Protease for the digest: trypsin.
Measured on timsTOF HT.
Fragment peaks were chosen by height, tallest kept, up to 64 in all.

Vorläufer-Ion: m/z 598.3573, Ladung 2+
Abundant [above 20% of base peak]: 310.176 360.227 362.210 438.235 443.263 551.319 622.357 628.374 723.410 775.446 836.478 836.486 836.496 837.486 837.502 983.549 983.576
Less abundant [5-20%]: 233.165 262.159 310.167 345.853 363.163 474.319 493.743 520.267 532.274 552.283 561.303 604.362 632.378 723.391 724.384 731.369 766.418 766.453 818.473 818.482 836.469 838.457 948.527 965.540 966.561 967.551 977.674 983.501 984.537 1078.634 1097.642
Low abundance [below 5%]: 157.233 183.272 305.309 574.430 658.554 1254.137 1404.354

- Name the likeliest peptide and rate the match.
  VLFLTALGAYK
Certainty: almost certain

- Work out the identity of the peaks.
  983.549 [y9] | 723.410 [y7] | 551.319 [y5] | 622.357 [y6] | 362.210 [y7^2+] | 836.486 [y8] | 360.227 [b3] | 310.176 [y2] | 438.235 [y4] | 818.473 [y8-18] | 965.540 [y9-18] | 1078.634 [y10-18]

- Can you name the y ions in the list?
  y2, y4, y5, y6, y7, y8 and y9.